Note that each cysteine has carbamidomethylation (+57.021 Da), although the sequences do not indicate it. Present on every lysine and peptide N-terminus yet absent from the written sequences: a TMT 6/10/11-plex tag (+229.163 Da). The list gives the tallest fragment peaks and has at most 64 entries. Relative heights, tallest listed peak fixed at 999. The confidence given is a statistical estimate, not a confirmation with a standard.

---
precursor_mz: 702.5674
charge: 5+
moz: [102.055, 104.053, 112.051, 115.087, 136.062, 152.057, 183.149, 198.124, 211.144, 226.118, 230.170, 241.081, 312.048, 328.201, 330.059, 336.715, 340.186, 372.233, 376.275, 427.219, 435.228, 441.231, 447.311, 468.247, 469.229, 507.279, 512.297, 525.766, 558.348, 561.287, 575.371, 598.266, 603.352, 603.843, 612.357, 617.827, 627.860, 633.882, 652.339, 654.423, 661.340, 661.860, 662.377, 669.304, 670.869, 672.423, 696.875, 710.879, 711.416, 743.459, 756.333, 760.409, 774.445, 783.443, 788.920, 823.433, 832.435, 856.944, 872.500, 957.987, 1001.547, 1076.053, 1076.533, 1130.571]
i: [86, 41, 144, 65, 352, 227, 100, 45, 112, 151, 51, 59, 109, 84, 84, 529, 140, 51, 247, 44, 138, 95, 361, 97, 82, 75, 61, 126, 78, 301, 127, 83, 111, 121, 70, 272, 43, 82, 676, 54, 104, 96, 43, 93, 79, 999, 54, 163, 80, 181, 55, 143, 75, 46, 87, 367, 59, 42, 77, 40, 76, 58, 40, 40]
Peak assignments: y1 at 376.275, y2 at 447.311, y3 at 575.371, y4 at 672.423, y4 2+ at 336.715, y5 at 743.459, y5 2+ at 372.233, y6 at 872.500, y7 at 1001.547, y10 2+ at 670.869, b7 2+ at 525.766, b8 2+ at 561.287, b9 2+ at 617.827, b10 2+ at 661.340, b11 2+ at 710.879, b12 2+ at 760.409, b13 2+ at 788.920, b14 2+ at 832.435, y3-NH3 at 558.348, y4-NH3 2+ at 328.201, y10-H2O 2+ at 661.860, y16-H2O 2+ at 957.987, b8-H3PO4 2+ at 512.297, b10-H3PO4 2+ at 612.357, b10-H2O 2+ at 652.339, b12-H3PO4 2+ at 711.416, b14-H3PO4 2+ at 783.443, b19-H2O 2+ at 1076.053, b19-NH3 2+ at 1076.533, PL-CO internal at 183.149, PQ-CO internal at 198.124, PL internal at 211.144, PQ internal at 226.118, PLE internal at 340.186, SPLE internal at 427.219, PLEE internal at 469.229, PLEEE internal at 598.266, PLEEEA internal at 669.304, imm(E) at 102.055, imm(M) at 104.053, whole tag at 230.170
Peptide call: RLS[Phospho]AQGQAISVVGSLSSMSPLEEEAPQAK
How sure: 99%
Next best: nothing close
Mods: phosphorylation on S3; Chemical formula: C141[13C]8H253N38[15N]2O52PS; Monoisotopic mass: 3507.8050 Da; Protein: Symplekin (SYMPK, Q92797); Location: 492-520; Taxon: Homo sapiens; Precursor neutral mass: 3507.801 Da

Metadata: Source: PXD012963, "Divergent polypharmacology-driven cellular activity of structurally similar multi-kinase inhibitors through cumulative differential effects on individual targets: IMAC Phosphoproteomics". The material is from Homo sapiens. Sample conditions: strain: NCI-H1155; material: cells; health: lung cancer cell line; dose: 1 µM; time: 3 h; extract: IMAC phosphopeptide enrichment; tmt channels: DMSO vehicle, foretinib, cabozantinib (duplicates each). Mass spectrometer used: Q Exactive.